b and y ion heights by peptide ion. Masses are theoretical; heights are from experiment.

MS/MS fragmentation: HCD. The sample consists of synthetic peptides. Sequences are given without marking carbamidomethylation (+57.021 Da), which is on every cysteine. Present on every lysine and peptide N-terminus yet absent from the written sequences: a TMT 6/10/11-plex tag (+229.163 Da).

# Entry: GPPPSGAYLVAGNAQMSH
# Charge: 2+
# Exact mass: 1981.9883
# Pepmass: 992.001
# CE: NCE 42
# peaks
156.077  100 "y1"
243.109  59 "y2"
287.192  48 "b1"
374.149  11 "y3"
384.244  28 "b2"
481.297  3 "b3"
502.208  2 "y4"
665.382  6 "b5"
722.403  20 "b6"
744.309  2 "y7"
793.441  62 "b7"
815.346  1 "y8"
956.504  41 "b8"
1069.588  17 "b9"
1168.656  6 "b10"
1239.693  3 "b11"
1296.715  1 "b12"
1410.758  1 "b13"

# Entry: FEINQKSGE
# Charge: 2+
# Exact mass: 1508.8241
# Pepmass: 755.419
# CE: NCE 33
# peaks
377.239  67 "b1"
506.281  100 "b2"
609.866  100 "b6 2+"
619.365  50 "b3"
649.372  33 "y4"
653.382  67 "b7 2+"
681.893  50 "b8 2+"
733.408  33 "b4"
777.430  17 "y5"
861.467  33 "b5"
891.473  50 "y6"
1004.557  33 "y7"
1133.600  33 "y8"

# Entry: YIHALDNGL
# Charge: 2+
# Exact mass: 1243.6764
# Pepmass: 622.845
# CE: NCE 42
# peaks
132.102  2 "y1"
189.123  3 "y2"
357.710  25 "b4 2+"
393.234  42 "b1"
414.252  2 "b5 2+"
471.766  11 "b6 2+"
506.318  100 "b2"
557.298  1 "b8 2+"
643.377  22 "b3"
714.414  9 "b4"
942.525  1 "b6"

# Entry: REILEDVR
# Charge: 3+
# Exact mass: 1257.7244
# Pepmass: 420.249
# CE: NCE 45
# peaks
175.119  64 "y1"
193.639  22 "b1 2+"
258.161  26 "b2 2+"
274.187  100 "y2"
314.703  8 "b3 2+"
371.245  5 "b4 2+"
386.271  3 "b1"
389.214  5 "y3"
435.766  6 "b5 2+"
493.279  5 "b6 2+"
515.314  5 "b2"
518.257  4 "y4"
628.398  3 "b3"
631.341  4 "y5"
741.482  1 "b4"
744.425  1 "y6"

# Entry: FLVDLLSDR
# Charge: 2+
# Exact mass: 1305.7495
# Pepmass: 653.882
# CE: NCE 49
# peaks
175.119  100 "y1"
290.146  7 "y2"
377.178  10 "y3"
377.239  53 "b1"
490.262  3 "y4"
490.323  40 "b2"
589.391  13 "b3"
603.346  50 "y5"
704.418  90 "b4"
718.373  5 "y6"
817.502  10 "b5"
930.525  3 "y8"
1132.645  3 "b8"

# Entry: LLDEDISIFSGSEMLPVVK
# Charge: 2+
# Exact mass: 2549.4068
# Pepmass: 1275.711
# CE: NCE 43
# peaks
343.254  43 "b1"
376.276  49 "y1"
456.338  20 "b2"
475.344  38 "y2"
571.365  51 "b3"
574.413  4 "y3"
671.465  53 "y4"
700.408  16 "b4"
784.549  8 "y5"
815.435  100 "b5"
915.590  3 "y6"
928.519  21 "b6"
1015.551  34 "b7"
1128.635  8 "b8"
1275.703  6 "b9"
1362.735  3 "b10"

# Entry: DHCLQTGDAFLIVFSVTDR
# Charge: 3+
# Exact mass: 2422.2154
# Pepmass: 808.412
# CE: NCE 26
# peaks
175.119  33 "y1"
241.632  2 "b2 2+"
290.146  2 "y2"
321.647  29 "b3 2+"
345.197  9 "b1"
378.189  14 "b4 2+"
391.194  4 "y3"
442.218  40 "b5 2+"
482.256  23 "b2"
490.262  5 "y4"
492.742  12 "b6 2+"
521.253  6 "b7 2+"
577.294  17 "y5"
578.766  100 "b8 2+"
614.285  70 "b9 2+"
642.287  24 "b3"
687.819  14 "b10 2+"
724.362  35 "y6"
744.361  2 "b11 2+"
755.371  26 "b4"

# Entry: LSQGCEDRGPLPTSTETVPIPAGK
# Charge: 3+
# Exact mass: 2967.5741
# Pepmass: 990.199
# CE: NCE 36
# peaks
301.197  12 "y4 2+"
343.254  11 "b1"
376.276  11 "y1"
430.286  5 "b2"
433.297  15 "y2"
504.334  7 "y3"
558.345  5 "b3"
588.287  3 "b8 2+"
601.387  100 "y4"
615.366  2 "b4"
616.798  2 "b9 2+"
665.325  1 "b10 2+"
714.471  5 "y5"
721.867  6 "b11 2+"
775.397  2 "b5"
811.524  61 "y6"
820.917  3 "b13 2+"
864.433  2 "b14 2+"
904.440  5 "b6"
910.592  4 "y7"
914.957  4 "b15 2+"
975.565  15 "y17 2+"
979.478  27 "b16 2+"
1011.640  5 "y8"
1019.467  14 "b7"
1030.002  46 "b17 2+"
1033.078  4 "y18 2+"
1079.536  32 "b18 2+"
1128.062  9 "b19 2+"
1140.683  2 "y9"
1175.568  3 "b8"
1177.615  1 "y20 2+"
1184.604  15 "b20 2+"
1206.125  4 "y21 2+"
1268.649  2 "b22 2+"
1313.671  8 "y23 2+"
1328.762  2 "y11"
1442.726  4 "b11"
1526.863  3 "y13"

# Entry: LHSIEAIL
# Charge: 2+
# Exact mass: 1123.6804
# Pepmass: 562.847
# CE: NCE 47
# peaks
132.102  7 "y1"
245.186  5 "y2"
340.718  10 "b4 2+"
343.254  59 "b1"
405.240  19 "b5 2+"
440.758  2 "b6 2+"
480.313  79 "b2"
567.345  100 "b3"
680.429  17 "b4"
809.472  24 "b5"
880.509  5 "b6"

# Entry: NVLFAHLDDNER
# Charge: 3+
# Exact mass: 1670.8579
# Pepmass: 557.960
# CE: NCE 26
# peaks
175.119  13 "y1"
304.162  1 "y2"
344.213  3 "b1"
418.204  20 "y3"
443.282  17 "b2"
449.704  77 "y7 2+"
456.269  96 "b6 2+"
485.223  19 "y8 2+"
512.811  33 "b7 2+"
533.231  16 "y4"
556.366  31 "b3"
570.324  18 "b8 2+"
615.299  1 "y10 2+"
627.838  23 "b9 2+"
648.258  78 "y5"
664.833  1 "y11 2+"
684.859  4 "b10 2+"
703.434  42 "b4"
749.380  17 "b11 2+"
761.342  100 "y6"
774.471  94 "b5"
898.401  27 "y7"
911.530  3 "b6"
969.438  9 "y8"
1116.507  5 "y9"